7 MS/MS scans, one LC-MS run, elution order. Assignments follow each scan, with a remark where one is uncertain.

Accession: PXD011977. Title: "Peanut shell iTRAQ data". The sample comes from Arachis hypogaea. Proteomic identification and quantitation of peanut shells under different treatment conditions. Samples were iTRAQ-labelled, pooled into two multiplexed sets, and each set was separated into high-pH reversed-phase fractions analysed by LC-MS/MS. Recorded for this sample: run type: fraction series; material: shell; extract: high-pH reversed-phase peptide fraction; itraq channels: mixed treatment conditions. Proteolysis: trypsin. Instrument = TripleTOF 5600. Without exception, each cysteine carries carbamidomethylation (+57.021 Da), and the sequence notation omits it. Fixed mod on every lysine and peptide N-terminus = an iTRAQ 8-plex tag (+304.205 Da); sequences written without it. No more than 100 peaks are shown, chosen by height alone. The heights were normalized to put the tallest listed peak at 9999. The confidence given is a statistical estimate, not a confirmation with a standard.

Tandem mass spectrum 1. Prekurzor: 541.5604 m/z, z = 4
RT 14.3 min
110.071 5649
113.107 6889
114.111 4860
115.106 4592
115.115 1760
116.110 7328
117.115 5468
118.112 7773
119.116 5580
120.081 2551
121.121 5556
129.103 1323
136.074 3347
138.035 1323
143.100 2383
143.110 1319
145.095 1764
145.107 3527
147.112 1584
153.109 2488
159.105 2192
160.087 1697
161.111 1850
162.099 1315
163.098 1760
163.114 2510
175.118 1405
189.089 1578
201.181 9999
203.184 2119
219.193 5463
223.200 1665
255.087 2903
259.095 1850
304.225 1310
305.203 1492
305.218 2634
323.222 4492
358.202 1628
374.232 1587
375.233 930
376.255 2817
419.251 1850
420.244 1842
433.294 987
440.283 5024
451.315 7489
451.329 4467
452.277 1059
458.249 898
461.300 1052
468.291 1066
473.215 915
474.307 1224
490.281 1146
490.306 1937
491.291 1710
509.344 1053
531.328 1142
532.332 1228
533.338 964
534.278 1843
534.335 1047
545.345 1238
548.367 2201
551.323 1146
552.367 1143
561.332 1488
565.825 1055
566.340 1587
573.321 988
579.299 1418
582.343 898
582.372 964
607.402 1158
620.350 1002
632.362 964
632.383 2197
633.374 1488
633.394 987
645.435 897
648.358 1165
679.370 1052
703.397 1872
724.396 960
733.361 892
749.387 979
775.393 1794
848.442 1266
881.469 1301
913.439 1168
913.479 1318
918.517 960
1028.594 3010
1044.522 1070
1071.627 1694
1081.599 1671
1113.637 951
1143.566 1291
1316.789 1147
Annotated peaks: none made
What it could be: no confident match

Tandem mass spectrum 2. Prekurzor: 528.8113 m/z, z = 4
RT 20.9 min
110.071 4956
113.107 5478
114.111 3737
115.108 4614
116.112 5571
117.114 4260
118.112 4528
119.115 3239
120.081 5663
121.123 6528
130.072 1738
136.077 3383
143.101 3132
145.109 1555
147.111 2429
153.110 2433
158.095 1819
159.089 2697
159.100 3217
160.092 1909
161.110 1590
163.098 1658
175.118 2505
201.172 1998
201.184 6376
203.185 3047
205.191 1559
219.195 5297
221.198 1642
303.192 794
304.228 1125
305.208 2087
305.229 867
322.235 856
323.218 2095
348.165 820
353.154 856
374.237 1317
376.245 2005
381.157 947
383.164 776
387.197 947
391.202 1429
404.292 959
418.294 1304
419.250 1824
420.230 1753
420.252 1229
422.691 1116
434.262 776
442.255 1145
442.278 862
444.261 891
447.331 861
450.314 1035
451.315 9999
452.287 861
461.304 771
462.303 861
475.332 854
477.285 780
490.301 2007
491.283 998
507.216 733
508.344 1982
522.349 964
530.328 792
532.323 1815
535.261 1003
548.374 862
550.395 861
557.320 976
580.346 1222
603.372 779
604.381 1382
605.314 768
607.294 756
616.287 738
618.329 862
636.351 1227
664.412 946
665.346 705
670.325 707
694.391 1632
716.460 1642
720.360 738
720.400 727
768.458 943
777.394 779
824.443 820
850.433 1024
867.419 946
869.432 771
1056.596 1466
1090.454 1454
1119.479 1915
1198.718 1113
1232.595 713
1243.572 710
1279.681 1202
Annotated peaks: none made
What it could be: not identified

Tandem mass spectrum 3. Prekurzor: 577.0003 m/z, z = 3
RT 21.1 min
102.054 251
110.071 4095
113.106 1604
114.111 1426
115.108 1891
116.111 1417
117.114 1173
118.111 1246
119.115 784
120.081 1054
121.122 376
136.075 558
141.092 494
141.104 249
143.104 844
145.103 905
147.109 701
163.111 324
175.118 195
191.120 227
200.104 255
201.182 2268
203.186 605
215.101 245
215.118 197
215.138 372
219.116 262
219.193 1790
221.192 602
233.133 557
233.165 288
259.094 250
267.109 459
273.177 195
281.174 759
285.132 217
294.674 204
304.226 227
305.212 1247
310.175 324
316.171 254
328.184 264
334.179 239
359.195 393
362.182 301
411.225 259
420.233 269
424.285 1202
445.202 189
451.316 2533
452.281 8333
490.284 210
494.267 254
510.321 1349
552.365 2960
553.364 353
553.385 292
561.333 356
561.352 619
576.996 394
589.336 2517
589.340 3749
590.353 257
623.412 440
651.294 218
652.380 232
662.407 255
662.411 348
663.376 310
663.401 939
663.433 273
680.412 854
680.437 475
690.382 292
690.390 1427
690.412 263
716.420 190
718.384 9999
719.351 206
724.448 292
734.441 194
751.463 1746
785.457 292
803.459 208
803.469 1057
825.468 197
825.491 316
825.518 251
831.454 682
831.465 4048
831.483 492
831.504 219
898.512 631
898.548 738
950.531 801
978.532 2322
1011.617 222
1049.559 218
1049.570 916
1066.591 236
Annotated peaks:
mz,ion
451.32,y(1) +K
552.37,y(2) +T
751.46,y(4) +AQ
1011.62,y(6) +LF
452.28,b(1) +F
589.34,b(2) +H
718.38,b(3) +E
831.47,b(4) +L
978.53,b(5) +F
1049.57,b(6) +A
662.41,y(3)-H2O
663.40,y(3)-NH3
734.44,y(4)-NH3
424.29,a(1)
561.35,a(2)
690.39,a(3)
803.47,a(4)
577.00,precursor 3+
200.10,int(AQ)
267.11,int(HE)
102.05,immonium E
110.07,immonium H
305.21,tag ion
113.11,reporter
114.11,reporter
115.11,reporter
116.11,reporter
117.11,reporter
118.11,reporter
119.12,reporter
121.12,reporter
553.36,y(2) iso1
What it could be: {"FHELFAQTK": "99%"}
Chemical formula: C67[13C]14H125N19[15N]2O20
Theoretical neutral mass: 1727.9820 Da
Explained intensity: 65%

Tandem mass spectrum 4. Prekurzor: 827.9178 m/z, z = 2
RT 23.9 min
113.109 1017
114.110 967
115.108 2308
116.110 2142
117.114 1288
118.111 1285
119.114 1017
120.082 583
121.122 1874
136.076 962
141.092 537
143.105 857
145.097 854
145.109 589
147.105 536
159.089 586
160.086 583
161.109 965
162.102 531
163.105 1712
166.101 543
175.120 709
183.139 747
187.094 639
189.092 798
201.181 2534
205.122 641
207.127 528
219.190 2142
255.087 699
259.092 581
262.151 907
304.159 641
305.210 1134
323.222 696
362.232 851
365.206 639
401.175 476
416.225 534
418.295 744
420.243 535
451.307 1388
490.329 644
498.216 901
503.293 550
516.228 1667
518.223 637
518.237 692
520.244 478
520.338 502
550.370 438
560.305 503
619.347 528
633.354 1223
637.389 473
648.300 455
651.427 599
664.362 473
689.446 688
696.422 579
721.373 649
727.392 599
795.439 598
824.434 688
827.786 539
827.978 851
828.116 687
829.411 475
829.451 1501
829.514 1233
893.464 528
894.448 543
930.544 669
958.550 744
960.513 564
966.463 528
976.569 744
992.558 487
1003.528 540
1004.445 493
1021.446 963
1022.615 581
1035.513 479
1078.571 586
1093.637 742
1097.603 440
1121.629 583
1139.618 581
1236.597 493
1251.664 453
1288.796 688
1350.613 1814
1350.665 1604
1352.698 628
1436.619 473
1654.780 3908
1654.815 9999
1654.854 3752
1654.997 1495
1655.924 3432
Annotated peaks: none made
What it could be: unknown

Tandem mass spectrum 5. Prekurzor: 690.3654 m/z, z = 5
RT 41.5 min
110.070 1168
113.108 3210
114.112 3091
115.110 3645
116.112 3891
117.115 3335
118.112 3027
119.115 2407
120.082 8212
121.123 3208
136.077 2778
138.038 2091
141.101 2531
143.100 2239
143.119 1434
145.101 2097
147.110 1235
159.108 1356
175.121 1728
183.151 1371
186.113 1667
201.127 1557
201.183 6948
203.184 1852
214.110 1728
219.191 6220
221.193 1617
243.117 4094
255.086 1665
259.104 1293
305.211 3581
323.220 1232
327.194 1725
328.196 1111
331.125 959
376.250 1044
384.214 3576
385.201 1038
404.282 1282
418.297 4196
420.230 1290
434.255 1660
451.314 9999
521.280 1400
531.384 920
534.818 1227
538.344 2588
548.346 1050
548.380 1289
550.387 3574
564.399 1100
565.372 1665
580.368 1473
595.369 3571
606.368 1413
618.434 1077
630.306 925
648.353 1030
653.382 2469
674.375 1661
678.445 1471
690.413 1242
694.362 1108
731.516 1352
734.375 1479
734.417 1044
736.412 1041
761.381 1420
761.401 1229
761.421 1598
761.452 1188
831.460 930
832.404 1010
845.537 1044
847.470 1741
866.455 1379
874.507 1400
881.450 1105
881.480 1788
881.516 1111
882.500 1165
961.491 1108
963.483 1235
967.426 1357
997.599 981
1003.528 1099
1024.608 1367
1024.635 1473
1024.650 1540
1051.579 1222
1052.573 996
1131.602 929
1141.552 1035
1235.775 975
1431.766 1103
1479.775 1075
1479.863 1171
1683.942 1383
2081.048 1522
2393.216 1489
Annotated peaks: none made
What it could be: unknown

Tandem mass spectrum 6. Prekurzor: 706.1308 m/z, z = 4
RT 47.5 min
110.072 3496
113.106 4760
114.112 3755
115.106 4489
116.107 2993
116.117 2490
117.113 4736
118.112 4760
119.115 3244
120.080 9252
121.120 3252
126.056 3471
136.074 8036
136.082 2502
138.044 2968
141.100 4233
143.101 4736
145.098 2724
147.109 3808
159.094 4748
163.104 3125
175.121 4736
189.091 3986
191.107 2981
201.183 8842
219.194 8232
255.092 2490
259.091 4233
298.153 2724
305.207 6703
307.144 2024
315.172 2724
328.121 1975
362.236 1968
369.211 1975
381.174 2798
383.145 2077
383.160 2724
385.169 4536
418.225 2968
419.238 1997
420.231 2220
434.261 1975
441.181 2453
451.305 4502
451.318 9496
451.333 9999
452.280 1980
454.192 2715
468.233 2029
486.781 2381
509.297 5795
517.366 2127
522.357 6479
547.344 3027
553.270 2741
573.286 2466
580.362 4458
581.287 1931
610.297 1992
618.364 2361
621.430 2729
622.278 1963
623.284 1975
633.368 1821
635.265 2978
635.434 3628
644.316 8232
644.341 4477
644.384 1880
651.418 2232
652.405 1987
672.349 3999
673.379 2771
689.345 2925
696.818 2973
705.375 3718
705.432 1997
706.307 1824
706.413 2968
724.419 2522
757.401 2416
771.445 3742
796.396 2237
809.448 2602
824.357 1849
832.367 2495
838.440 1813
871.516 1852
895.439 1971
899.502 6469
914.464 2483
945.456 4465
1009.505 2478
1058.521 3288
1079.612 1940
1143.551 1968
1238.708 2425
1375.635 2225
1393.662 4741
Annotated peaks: none made
What it could be: not identified

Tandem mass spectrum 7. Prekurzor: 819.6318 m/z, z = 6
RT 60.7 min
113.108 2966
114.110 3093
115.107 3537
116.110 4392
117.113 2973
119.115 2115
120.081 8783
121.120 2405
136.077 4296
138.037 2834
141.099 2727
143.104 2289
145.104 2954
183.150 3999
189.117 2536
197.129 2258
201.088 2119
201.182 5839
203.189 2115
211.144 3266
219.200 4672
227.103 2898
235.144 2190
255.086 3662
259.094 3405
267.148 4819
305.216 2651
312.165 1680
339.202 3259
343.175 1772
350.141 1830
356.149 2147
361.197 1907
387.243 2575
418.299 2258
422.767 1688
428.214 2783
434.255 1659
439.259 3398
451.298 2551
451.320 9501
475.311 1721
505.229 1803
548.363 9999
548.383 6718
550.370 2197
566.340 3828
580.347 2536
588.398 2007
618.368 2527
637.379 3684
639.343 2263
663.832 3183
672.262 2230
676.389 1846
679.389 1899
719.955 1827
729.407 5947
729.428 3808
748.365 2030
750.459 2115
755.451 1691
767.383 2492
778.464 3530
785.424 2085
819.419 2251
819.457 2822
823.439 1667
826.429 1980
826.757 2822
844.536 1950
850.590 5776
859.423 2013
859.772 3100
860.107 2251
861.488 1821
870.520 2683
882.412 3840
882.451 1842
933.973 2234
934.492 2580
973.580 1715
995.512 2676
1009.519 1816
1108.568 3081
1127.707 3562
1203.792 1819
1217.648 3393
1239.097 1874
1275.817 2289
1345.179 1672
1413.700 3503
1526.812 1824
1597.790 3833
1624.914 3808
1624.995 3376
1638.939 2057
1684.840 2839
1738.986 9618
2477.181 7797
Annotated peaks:
mz,ion
451.32,y(1) +K
548.36,y(2) +P
1127.71,y(7)
418.30,b(1) +I
850.59,b(2) +K
1275.82,b(7)
719.96,b(8) 2+ +Y
755.45,b(9) 2+ +A
1624.91,b(10) +D
1738.99,b(11) +N
550.37,b(5)-H2O 2+
861.49,b(11)-NH3 2+
1217.65,b(18)-H2O 2+
339.20,int(PLQ)
428.21,int(AQDI)
136.08,immonium Y
113.11,reporter
114.11,reporter
115.11,reporter
116.11,reporter
117.11,reporter
119.12,reporter
121.12,reporter
What it could be: {"IKPGLSAYADNPEEAAESLIPLLDEAQDIIPLQLQPK": "90%"}
Chemical formula: C201[13C]21H363N52[15N]3O68
Theoretical neutral mass: 4911.7253 Da
Explained intensity: 29%
Protein match: Apyrase (Ahy_B06g084334, A0A444YRM2)
Protein positions: 90-126
Protein's organism: Arachis hypogaea